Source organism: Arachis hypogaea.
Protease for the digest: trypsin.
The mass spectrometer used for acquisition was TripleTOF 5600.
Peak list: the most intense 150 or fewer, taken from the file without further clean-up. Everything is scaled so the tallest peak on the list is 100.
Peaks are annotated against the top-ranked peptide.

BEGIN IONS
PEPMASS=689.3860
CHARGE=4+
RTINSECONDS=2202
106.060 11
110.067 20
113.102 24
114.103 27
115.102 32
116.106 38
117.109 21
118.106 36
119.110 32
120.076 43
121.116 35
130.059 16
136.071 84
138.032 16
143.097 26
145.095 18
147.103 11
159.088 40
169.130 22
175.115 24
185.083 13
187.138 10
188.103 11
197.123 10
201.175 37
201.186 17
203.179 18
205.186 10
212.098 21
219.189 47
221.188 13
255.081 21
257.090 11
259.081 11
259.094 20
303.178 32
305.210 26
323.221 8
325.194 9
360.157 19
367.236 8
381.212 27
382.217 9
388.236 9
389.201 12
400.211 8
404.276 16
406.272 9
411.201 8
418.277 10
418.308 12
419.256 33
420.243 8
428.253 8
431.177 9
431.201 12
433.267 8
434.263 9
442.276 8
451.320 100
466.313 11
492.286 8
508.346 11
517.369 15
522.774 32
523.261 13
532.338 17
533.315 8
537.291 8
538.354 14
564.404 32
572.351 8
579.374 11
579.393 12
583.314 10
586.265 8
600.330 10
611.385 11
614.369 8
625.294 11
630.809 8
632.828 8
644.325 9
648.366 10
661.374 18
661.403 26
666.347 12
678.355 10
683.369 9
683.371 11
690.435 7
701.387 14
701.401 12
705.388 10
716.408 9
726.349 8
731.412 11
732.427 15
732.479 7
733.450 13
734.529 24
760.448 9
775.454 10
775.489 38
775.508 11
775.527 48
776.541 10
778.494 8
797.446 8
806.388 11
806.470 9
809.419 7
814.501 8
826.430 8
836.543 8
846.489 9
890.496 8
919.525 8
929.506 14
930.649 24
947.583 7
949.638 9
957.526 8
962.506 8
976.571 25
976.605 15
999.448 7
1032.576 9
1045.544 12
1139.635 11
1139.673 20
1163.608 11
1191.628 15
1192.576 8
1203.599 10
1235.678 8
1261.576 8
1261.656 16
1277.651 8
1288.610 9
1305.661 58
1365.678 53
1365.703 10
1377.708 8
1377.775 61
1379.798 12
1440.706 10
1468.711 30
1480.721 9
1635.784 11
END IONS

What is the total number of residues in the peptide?
Residues: 19.

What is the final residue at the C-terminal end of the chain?
K, that is, lysine.

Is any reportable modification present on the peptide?
Yes, it carries an iTRAQ 8-plex tag on the N-terminus and an iTRAQ 8-plex tag on K19.

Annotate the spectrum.
y1+ +K[iTRAQ8plex] at 451.320 | y2+ +L at 564.404 | y4+ +PN at 775.489 | b3+ +[iTRAQ8plex]-GTH at 600.330 | b4+ +T at 701.387 | b6+ +ID at 929.506 | b7++ +D at 522.774 | b9+ +FN at 1305.661 | b10+ +Y at 1468.711 | y14-NH3++ at 962.506 | b4-H2O+ at 683.371 | b9-NH3+ at 1288.610 | b9-H2O++ at 644.325 | b10-NH3++ at 726.349 | b12-NH3+ at 1635.784 | a3+ at 572.351 | a9+ at 1277.651 | a10+ at 1440.706 | reporter ion at 113.102 | reporter ion at 114.103 | reporter ion at 115.102 | reporter ion at 116.106 | reporter ion at 117.109 | reporter ion at 118.106 | reporter ion at 119.110 | reporter ion at 121.116

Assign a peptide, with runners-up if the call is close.
1) [iTRAQ8plex]-GTHTIDDFNYPSITLPNLK[iTRAQ8plex] | 99%

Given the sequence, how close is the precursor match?
m/z calculated: 689.3785. Resulting error: +10.9 ppm.